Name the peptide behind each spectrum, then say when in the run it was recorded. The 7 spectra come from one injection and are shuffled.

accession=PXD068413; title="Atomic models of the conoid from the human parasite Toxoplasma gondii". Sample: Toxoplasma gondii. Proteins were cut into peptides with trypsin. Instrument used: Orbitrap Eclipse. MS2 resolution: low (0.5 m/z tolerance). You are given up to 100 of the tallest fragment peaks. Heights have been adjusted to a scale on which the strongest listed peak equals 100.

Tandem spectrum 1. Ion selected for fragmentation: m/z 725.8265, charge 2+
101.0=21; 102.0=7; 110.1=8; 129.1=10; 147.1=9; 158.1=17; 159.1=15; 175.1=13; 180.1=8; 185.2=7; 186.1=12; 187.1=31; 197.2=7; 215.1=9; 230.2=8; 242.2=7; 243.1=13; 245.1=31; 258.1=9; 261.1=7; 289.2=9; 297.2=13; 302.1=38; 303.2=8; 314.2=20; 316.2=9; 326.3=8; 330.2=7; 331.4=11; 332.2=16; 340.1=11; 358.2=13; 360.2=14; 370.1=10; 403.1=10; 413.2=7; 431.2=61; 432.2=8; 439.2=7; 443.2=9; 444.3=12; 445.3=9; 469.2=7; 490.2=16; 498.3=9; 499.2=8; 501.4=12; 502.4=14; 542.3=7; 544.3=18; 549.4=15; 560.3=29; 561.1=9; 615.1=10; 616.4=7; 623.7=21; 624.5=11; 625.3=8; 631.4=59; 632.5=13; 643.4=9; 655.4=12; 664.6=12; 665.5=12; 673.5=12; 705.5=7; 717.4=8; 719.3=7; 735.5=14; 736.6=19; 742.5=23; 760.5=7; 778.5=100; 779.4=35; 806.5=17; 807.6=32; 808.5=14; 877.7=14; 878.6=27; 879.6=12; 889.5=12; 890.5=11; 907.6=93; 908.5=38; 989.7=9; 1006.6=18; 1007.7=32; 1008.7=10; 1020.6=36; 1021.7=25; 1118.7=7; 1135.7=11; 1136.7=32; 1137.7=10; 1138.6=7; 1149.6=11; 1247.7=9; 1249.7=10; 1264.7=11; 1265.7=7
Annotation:
ion	m/z
y1-NH3	158.1
y1	175.1
b2	187.1
y2	289.2
b3	302.1
y3	360.2
a4	403.1
b4-H2O	413.2
b4 or y4	431.2
y5-H2O	542.3
b5	544.3
y5	560.3
y5+i	561.1
y6	631.4
y6+i	632.5
b6-H2O	655.4
b6	673.5
y7-H2O	760.5
y7	778.5
y7+i	779.4
y8-H2O	889.5
y8	907.6
y8+i	908.5
y9	1020.6
y9+i	1021.7
y10	1149.6
y11	1264.7
y11+i	1265.7
Proposed peptide: DADELEFAEAANR
Confidence in the match: 0.99
RT (min): 57.2

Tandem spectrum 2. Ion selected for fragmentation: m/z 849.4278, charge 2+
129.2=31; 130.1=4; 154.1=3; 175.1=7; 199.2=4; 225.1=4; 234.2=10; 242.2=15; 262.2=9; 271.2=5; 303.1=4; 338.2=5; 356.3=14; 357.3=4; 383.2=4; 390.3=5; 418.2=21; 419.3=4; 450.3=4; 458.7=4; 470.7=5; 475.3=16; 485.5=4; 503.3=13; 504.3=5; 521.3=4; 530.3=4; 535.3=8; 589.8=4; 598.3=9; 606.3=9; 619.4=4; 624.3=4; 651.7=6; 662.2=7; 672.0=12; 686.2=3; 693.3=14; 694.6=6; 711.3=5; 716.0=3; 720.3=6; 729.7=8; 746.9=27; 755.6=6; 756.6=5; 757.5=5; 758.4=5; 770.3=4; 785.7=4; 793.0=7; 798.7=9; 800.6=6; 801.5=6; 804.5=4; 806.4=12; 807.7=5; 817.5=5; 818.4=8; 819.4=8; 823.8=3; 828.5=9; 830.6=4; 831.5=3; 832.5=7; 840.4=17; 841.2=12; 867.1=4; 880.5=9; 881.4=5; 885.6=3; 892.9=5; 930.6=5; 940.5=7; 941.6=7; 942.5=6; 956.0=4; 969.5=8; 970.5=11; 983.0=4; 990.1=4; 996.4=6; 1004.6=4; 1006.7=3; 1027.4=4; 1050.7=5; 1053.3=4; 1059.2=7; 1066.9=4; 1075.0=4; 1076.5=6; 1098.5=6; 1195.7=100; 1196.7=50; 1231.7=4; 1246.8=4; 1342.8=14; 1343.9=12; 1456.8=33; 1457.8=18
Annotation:
ion	m/z
y1	175.1
b2	242.2
y2	262.2
b3-H2O	338.2
b3	356.3
b3+i	357.3
a4	475.3
b4	503.3
b4+i	504.3
y5	535.3
y11^2	598.3
y6	606.3
y12^2	672.0
y7	693.3
b6-H2O	711.3
y8	806.4
precursor-H2O^2	840.4
y9	969.5
y10	1098.5
y11	1195.7
y11+i	1196.7
y12	1342.8
y12+i	1343.9
y13	1456.8
y13+i	1457.8
Proposed peptide: LKNFPEYLSASGESR
Confidence in the match: 0.99
RT (min): 47.1

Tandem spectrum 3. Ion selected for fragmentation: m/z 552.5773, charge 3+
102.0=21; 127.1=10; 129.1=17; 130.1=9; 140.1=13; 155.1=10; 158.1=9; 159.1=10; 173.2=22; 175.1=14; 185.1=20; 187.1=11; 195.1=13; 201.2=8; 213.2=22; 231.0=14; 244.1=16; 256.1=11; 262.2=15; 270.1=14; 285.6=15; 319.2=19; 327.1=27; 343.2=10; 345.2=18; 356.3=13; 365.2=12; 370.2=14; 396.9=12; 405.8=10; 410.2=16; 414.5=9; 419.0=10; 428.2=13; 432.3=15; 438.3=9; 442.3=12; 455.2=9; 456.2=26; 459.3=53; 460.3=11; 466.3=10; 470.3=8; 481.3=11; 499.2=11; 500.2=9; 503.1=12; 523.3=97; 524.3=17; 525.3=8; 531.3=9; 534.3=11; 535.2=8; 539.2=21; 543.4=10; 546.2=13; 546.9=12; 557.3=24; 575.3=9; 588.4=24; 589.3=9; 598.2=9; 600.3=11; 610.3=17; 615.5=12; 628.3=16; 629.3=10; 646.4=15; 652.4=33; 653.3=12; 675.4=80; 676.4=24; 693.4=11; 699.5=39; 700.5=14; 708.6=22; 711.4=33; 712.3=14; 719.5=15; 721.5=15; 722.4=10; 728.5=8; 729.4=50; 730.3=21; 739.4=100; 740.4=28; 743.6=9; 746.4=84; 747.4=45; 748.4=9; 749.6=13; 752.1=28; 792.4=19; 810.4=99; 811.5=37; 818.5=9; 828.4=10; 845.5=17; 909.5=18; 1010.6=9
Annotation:
ion	m/z
y1	175.1
b2-H2O	213.2
y2	262.2
b3-H2O	270.1
y3	319.2
b4	345.2
y8^2	405.8
y9^2	455.2
b5-H2O	456.2
b10^2	459.3
y4	466.3
b11^2	503.1
y5	523.3
y5+i	524.3
b6-H2O	557.3
b6	575.3
b7-H2O	628.3
b7	646.4
y6	652.4
y6+i	653.3
y7	739.4
y7+i	740.4
y8	810.4
y8+i	811.5
y9	909.5
y10	1010.6
Proposed peptide: ETGGETATVASEGM(+15.99)GSR
Confidence in the match: 0.99
RT (min): 16.5

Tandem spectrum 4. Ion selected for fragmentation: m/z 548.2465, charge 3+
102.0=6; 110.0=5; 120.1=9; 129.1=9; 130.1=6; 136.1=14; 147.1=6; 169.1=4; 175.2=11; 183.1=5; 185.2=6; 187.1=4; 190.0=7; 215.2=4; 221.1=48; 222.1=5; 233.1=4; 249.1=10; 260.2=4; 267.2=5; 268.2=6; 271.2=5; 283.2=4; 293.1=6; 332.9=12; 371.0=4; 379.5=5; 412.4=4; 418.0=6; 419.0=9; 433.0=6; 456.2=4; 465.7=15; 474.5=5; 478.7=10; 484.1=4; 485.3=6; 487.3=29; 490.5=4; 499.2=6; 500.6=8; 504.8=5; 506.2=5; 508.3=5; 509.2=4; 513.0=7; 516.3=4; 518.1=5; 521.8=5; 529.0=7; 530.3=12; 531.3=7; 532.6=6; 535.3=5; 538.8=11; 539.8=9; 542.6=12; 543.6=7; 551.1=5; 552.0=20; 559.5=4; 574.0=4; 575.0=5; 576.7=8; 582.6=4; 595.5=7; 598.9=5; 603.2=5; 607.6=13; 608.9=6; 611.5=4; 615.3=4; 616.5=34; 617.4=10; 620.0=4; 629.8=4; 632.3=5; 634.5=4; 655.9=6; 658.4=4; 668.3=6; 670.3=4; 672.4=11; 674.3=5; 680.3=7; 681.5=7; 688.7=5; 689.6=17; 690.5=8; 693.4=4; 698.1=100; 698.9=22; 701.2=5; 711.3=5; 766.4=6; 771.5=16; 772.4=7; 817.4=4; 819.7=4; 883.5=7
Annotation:
ion	m/z
immonium H	110.0
immonium F	120.1
immonium Y	136.1
y1	175.2
a2	221.1
b2	249.1
y5^2	332.9
y7^2	419.0
y8^2	487.3
y4	535.3
y9^2	552.0
y10^2	616.5
b5	670.3
y11^2	698.1
y12^2	771.5
Proposed peptide: TFYEEHGDEFRGR
Confidence in the match: 0.99
RT (min): 24.6

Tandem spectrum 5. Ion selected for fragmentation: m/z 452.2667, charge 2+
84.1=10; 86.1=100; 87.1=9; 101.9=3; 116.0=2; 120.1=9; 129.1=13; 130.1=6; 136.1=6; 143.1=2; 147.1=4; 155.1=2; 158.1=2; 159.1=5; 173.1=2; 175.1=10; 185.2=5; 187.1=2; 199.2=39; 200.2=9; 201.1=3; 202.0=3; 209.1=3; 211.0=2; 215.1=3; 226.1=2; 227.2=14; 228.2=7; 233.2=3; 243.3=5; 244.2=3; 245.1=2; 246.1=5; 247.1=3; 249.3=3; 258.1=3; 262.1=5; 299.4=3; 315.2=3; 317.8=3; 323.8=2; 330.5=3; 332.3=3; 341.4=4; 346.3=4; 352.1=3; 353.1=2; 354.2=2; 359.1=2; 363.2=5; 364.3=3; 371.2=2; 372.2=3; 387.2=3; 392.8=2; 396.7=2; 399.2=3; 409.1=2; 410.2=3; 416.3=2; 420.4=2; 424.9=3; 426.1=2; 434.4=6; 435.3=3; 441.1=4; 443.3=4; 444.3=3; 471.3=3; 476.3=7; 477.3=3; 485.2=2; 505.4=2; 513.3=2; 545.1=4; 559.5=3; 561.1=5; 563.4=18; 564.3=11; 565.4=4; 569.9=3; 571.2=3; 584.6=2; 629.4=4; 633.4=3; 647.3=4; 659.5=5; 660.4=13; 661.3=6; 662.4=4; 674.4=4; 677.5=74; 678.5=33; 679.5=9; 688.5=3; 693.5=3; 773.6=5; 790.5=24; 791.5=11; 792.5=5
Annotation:
ion	m/z
y1-NH3	158.1
y1	175.1
a2	199.2
b2	227.2
y2	262.1
y3	363.2
y4	476.3
y4+i	477.3
y5	563.4
y6-NH3	660.4
y6-NH3+i	661.3
y6	677.5
y6+i	678.5
y7	790.5
y7+i	791.5
Proposed peptide: ILNSLTSR
Confidence in the match: 0.99
RT (min): 26.8

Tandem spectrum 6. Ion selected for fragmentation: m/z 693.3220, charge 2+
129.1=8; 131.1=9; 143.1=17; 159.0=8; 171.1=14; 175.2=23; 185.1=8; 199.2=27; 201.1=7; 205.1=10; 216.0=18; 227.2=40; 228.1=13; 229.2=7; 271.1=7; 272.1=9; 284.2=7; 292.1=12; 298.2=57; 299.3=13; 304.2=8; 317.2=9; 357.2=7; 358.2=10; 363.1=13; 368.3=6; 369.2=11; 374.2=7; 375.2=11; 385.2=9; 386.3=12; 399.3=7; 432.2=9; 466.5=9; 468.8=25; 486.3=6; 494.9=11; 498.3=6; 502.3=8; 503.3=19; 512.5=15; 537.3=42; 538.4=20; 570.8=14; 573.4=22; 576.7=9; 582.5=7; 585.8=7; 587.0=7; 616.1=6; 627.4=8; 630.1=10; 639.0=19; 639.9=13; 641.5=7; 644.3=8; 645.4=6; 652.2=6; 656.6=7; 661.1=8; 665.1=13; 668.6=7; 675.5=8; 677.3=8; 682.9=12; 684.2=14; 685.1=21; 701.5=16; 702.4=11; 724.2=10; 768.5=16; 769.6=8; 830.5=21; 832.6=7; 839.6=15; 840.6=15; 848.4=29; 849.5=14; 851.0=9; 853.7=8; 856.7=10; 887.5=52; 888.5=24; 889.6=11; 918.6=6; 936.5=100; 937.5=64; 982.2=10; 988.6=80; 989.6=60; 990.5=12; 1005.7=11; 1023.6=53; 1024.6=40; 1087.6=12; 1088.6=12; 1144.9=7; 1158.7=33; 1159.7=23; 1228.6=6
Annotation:
ion	m/z
a2	131.1
b2	159.0
y1	175.2
b3	216.0
y3-H2O	357.2
y3-NH3	358.2
b4	363.1
y3	375.2
b5-H2O	432.2
y8^2	468.8
y9^2	512.5
y10^2	585.8
y6	768.5
y6+i	769.6
y7	839.6
b9	848.4
b9+i	849.5
y8-H2O	918.6
y8	936.5
y8+i	937.5
y9	1023.6
y9+i	1024.6
Proposed peptide: SAGM(+15.99)SPAETYSLR
Confidence in the match: 0.99
RT (min): 29.5

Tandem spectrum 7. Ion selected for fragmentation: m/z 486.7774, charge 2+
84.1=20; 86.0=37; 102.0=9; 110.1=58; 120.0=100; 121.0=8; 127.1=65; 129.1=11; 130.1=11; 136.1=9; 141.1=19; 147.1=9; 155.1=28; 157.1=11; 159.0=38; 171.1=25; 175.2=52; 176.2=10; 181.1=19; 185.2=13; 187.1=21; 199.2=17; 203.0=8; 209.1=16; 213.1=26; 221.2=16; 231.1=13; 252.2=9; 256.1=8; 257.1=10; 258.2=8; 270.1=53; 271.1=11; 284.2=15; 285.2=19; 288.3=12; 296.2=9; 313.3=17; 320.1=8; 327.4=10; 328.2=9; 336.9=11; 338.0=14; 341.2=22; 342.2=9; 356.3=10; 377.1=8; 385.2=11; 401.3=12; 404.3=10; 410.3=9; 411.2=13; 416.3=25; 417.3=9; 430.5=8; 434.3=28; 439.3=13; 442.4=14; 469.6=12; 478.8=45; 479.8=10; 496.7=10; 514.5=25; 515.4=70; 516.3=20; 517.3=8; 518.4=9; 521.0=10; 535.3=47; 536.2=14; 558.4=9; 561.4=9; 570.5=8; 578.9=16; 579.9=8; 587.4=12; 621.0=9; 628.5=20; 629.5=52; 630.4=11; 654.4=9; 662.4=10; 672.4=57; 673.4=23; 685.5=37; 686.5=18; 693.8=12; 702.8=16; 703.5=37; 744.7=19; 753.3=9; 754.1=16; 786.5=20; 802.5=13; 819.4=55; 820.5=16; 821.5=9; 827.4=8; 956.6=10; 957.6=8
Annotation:
ion	m/z
immonium L/I	86.0
y1-H2O	157.1
a2	159.0
y1	175.2
b2	187.1
b3-H2O or y2-H2O	270.1
y2	288.3
y3	416.3
y3+i	417.3
y4	515.4
y4+i	516.3
y5	628.5
y6	685.5
y6+i	686.5
y7	786.5
Proposed peptide: ADTGLVQIR
Confidence in the match: 0.99
RT (min): 34.9